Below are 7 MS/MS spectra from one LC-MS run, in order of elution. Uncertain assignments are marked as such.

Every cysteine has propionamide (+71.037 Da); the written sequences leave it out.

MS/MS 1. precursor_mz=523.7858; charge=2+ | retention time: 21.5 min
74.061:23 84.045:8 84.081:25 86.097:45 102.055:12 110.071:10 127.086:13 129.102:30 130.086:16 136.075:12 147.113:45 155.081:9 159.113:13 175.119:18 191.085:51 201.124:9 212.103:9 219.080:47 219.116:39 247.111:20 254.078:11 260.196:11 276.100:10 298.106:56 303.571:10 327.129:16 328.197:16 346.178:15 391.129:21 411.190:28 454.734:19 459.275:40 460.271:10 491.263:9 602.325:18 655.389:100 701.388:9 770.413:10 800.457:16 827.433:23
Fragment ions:
immonium K-NH3	84.081
y1-H2O	129.102
y1-NH3	130.086
y1	147.113
a2	219.116
b2	247.111
b3	346.178
y7	602.325
y8	701.388
y9	800.457
Ranking:
* M[Oxidation]VVVGNGAVGK 0.70
Another precursor seems to contribute: M[Oxidation]AGDPVANVR [z=2] - y1 175.119, b2 219.080, b3 276.100, b4 391.129, y6 655.389, y7 770.413, y8 827.433

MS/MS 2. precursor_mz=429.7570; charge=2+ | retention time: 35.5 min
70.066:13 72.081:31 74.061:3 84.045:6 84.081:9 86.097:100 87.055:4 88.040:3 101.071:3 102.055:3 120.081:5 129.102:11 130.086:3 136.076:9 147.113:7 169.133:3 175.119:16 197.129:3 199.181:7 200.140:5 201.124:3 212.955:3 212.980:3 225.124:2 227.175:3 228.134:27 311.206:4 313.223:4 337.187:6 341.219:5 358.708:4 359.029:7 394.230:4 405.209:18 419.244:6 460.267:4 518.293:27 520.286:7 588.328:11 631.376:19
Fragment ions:
immonium T	74.061
immonium E-H2O	84.045
immonium L/I	86.097
a2	87.055
immonium E	102.055
y1	175.119
int. IL-CO	199.181
a3	200.140
int. IL	227.175
b3	228.134
a4	313.223
b4	341.219
y3	405.209
y4	518.293
y5	631.376
Ranking:
* GGILITER 0.60

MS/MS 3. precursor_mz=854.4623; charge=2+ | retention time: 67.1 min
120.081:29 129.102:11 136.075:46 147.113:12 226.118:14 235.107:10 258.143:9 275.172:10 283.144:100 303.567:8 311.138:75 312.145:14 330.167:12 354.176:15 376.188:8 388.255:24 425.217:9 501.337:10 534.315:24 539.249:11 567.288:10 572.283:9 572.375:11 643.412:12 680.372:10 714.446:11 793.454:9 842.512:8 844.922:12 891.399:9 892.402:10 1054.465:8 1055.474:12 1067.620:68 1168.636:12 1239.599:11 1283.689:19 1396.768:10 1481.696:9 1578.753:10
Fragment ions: no assignments
Ranking: no reliable match

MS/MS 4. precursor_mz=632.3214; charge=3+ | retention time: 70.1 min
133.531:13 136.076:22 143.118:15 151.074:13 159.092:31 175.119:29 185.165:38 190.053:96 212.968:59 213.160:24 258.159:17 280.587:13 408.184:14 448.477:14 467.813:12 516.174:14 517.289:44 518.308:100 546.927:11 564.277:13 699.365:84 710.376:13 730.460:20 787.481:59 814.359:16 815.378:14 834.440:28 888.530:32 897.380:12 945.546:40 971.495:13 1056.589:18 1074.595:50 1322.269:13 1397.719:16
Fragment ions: no assignments
Ranking: no peptide assigned

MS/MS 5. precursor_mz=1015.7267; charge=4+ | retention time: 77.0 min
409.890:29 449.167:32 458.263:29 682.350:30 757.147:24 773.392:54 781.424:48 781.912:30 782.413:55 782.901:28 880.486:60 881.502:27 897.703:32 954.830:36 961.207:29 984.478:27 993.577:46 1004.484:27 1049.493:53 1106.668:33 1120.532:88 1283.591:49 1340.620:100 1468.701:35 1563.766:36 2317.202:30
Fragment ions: no assignments
Ranking: unassigned

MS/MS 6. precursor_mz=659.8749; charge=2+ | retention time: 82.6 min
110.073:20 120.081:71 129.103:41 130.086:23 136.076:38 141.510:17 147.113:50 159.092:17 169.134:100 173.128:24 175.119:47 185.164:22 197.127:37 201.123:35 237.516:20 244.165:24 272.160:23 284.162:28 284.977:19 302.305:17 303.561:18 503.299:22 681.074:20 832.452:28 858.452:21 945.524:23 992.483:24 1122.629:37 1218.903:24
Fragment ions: no assignments
Ranking: unknown

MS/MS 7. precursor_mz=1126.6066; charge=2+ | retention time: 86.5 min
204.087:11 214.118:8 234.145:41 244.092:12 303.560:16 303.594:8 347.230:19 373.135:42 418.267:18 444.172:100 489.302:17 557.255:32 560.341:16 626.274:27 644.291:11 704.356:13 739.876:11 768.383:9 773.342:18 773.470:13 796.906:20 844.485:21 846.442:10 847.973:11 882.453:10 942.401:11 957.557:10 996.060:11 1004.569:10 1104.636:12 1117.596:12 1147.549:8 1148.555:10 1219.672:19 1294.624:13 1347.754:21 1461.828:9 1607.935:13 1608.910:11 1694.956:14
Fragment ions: no assignments
Ranking: unidentified

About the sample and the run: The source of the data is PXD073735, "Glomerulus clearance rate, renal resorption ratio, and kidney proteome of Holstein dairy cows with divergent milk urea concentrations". The biological material was derived from Bos taurus. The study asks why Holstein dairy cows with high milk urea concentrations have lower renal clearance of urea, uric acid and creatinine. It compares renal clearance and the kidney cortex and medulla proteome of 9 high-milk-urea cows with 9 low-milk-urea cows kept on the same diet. Sample conditions: strain: German Holstein; material: kidney cortex and medulla; medium: total mixed ration, 15% crude protein. The proteins underwent trypsin digestion. Mass spectrometer: Q Exactive HF.